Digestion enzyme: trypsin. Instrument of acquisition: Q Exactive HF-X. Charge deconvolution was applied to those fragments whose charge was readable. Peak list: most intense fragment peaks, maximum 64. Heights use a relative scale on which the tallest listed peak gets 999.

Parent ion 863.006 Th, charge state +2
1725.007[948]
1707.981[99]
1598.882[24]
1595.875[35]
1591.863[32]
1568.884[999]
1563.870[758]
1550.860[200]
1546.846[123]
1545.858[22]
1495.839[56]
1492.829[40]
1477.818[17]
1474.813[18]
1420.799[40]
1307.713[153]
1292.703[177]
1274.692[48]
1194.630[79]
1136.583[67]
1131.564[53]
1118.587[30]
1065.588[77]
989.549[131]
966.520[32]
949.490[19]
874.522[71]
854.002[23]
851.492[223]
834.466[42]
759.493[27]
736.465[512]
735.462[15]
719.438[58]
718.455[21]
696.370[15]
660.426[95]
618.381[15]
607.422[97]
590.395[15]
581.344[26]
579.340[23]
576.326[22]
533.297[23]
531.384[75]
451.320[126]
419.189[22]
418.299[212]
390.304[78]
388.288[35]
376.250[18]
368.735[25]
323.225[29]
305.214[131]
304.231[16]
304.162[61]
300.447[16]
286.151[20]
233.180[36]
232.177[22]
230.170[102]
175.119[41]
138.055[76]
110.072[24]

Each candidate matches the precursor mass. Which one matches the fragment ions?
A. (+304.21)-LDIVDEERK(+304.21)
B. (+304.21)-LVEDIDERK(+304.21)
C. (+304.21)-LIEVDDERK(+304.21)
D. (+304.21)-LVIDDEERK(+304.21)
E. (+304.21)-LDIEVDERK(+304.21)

It's C: (+304.21)-LIEVDDERK(+304.21).

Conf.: secure, 99%
Peak labels:
m/z 305.214: whole tag
m/z 390.304: a1
m/z 418.299: b1
m/z 451.320: y1
m/z 531.384: b2
m/z 533.297: y6^2
m/z 590.395: y2-NH3
m/z 607.422: y2
m/z 660.426: b3
m/z 718.455: y3-H2O
m/z 719.438: y3-NH3
m/z 736.465: y3
m/z 759.493: b4
m/z 834.466: y4-NH3
m/z 851.492: y4
m/z 854.002: precursor-H2O^2
m/z 874.522: b5
m/z 949.490: y5-NH3
m/z 966.520: y5
m/z 989.549: b6
m/z 1065.588: y6
m/z 1118.587: b7
m/z 1194.630: y7
m/z 1274.692: b8
m/z 1307.713: y8
m/z 1725.007: precursor